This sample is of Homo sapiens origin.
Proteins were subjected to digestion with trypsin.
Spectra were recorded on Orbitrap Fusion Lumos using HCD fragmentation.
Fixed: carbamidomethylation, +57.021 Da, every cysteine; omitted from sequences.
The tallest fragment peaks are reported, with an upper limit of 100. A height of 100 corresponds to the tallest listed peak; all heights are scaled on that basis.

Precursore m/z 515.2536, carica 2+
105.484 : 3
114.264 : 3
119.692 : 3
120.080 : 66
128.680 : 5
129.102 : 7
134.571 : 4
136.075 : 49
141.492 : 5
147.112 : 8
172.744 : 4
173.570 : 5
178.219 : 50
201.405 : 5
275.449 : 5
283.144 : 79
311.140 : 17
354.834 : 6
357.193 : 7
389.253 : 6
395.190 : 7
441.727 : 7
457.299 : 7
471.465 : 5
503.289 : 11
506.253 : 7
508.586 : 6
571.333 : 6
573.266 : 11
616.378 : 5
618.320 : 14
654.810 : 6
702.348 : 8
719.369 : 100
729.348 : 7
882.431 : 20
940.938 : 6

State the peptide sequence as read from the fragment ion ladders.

A neutral mass of 1028.493 Da follows from the precursor at m/z 515.2536 with charge 2+.

y series | from C-terminus | start H2O + H+ (19.018):
y1 147.112: +128.094 = K
y? 389.253: +242.141 = a gap (could be E + L/I, or K + N, in either order)
y? 503.289: +114.036 = N
y? 618.320: +115.031 = D
y? 719.369: +101.049 = T
y? 882.431: +163.062 = Y
Delta mass, final y ion to intact peptide (MH+): 147.07 = F

Sequence with mass gaps: FYTDN{242.141}K.

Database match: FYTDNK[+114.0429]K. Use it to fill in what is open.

The gap of 242.141 is K[+114.0429], calculated 242.138.
Peptide mass: 1028.493 Da (calculated).

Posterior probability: 98%
Matched peaks:
  147.112 y1
  389.253 y2
  503.289 y3
  618.320 y4
  719.369 y5
  882.431 y6
  441.727 y6^2+
  311.140 b2
  129.102 y1-H2O
  702.348 y5-NH3
  283.144 a2
  506.253 parent-H2O^2+
  573.266 internal TDNK[+114.0429]
  120.080 F immonium
  136.075 Y immonium